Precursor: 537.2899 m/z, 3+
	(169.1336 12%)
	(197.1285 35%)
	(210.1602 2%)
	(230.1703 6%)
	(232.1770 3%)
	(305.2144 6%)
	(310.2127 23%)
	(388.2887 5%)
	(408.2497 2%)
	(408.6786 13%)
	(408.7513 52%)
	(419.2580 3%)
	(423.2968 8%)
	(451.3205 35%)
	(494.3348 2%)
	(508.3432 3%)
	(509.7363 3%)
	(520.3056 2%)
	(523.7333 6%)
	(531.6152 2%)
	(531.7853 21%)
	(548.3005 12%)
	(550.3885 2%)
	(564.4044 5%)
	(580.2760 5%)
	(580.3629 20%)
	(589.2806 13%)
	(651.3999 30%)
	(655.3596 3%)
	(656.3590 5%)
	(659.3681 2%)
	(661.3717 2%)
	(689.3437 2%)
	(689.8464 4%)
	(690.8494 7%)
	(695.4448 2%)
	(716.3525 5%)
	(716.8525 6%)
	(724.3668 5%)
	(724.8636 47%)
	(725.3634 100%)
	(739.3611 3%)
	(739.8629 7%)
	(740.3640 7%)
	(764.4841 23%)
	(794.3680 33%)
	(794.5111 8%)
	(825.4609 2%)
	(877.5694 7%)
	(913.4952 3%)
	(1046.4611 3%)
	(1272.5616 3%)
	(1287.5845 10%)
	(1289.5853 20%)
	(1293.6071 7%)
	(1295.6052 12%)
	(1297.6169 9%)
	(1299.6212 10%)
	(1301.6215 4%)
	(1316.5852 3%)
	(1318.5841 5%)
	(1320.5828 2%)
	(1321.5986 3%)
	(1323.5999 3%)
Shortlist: {"[TMTpro]-NEMDVMIK[TMTpro] and a sodium ion in place of a proton (+21.982 Da), position not fixed by the fragments": 0.40}
Neutral mass: 1608.848 Da
Fragment ions: [(305.2144, "intact tag"), (419.2580, "b1+"), (451.3205, "y1+"), (520.3056, "a2+"), (531.6152, "parent-NH3+++"), (531.7853, "y6++"), (548.3005, "b2+"), (564.4044, "y2+"), (695.4448, "y3+"), (794.5111, "y4+"), (1046.4611, "b6+")]

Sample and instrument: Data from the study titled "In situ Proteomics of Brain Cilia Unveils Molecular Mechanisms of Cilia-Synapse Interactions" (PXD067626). The analysed material came from Mus musculus. Experimental condition: extract: streptavidin-enriched biotinylated proteins; fraction: fraction 5. The protease here was trypsin. The fragmentation method was HCD.